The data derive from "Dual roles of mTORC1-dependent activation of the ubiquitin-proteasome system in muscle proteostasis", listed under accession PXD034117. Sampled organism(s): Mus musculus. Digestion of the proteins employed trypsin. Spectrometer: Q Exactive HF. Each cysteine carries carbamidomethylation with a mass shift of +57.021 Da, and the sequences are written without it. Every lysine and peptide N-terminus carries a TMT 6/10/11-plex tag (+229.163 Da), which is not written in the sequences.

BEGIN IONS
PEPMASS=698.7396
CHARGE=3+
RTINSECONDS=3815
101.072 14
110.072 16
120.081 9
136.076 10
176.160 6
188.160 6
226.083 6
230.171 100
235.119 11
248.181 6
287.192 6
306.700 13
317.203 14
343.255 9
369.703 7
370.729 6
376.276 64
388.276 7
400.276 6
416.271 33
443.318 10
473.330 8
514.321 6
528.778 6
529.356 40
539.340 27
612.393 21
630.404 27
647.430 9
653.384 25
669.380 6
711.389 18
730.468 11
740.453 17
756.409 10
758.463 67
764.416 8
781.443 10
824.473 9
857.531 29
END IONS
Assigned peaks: 101.072 Imm-Q; 136.076 Imm-Y; 230.171 whole tag; 317.203 b1; 376.276 y1; 388.276 a2; 416.271 b2; 529.356 b3; 539.340 y2; 612.393 b4-H2O; 630.404 b4; 653.384 y3; 730.468 a5; 740.453 b5-H2O; 758.463 b5; 764.416 y4-NH3; 781.443 y4; 857.531 b6
Peptide matches:
1. SVLTQVLTNQQNYK [secure]
Modifications: only the fixed ones; Molecular formula: C87[13C]8H158N22[15N]2O28; Monoisotopic mass: 2093.1886 Da; Precursor error: +4.0 ppm; Cleavages seen: 10 of 13; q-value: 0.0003; Source protein: E3 ubiquitin-protein ligase UBR3 (Ubr3, Q5U430); Position in protein: 264-277; Organism: Mus musculus; Neutral mass: 2093.197 Da